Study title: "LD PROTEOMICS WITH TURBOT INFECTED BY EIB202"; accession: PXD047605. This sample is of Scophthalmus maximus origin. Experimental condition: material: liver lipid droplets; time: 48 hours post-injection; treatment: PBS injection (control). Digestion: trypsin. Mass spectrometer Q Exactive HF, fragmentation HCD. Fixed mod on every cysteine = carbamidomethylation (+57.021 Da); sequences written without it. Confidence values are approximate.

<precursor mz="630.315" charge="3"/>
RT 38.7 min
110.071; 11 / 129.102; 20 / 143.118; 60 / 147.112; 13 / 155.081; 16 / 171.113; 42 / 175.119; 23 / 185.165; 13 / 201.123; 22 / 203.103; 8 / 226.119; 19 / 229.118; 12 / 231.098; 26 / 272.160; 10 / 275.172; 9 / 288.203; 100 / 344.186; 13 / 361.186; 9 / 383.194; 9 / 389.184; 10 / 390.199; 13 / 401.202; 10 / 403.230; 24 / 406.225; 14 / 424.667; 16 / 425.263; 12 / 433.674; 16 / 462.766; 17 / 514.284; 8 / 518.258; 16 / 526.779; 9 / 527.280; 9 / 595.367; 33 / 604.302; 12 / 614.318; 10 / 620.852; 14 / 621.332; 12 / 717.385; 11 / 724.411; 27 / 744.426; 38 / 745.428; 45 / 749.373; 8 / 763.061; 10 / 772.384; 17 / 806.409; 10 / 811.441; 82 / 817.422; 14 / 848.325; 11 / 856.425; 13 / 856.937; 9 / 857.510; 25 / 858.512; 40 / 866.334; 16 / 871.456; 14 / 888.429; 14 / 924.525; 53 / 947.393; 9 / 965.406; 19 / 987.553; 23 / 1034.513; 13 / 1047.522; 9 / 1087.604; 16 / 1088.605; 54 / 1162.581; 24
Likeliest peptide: IGGM(ox)QM(ox)DTVLSEGLHLR, probability 99%
Cleavages seen: 10 of 16 | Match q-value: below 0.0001 | Neutral mass: 1887.923 Da
Matched peaks: 110.07 imm(H), 143.12 a2, 171.11 b2, 175.12 y1, 201.12 int. TV, 288.20 y2, 406.23 y7++, 425.26 y3, 462.77 y8++, 595.37 y5, 724.41 y6, 749.37 y13-NH3++, 811.44 y7, 848.33 b8-H2O, 856.43 y16-CH4SO++, 866.33 b8, 888.43 y16++, 924.53 y8, 947.39 b9-H2O, 965.41 b9